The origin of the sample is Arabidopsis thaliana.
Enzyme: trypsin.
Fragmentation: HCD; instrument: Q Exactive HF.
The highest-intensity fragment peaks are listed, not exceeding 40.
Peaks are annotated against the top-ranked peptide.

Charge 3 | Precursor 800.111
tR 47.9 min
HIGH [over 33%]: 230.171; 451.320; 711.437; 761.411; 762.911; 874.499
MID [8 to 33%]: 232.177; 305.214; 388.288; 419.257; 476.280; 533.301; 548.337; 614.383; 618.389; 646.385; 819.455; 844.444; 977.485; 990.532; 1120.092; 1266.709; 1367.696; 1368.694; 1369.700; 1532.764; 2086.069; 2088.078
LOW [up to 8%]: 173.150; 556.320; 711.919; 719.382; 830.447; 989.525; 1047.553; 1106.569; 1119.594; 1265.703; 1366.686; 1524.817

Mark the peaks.
451.32 (y1); 614.38 (y2); 711.44 (y3); 874.50 (y4); 989.53 (y5); 819.46 (y8(2+)); 990.53 (y12(2+)); 419.26 (b1); 476.28 (b2); 533.30 (b3); 646.39 (b4); 761.41 (b5); 977.49 (b7); 1524.82 (b9); 762.91 (b9(2+)); 844.44 (b10(2+)); 618.39 (a4); 548.34 (int(DK[+304.2071])); 305.21 (tag ion)

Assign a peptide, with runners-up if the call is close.
[+304.2071]-NGGIDTDK[+304.2071]DYPYK[+304.2071]
ID confidence: 99%

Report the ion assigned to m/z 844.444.
m/z: 844.444 | Ion: b10(2+) | Description: the first 10 residues (NGGIDTDKDY), charge 2+

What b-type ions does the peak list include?
b1, b2, b3, b4, b5, b7, b9 and b10.

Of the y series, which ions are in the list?
y1, y2, y3, y4, y5, y8 and y12.

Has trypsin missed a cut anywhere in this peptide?
n = 1; after K8.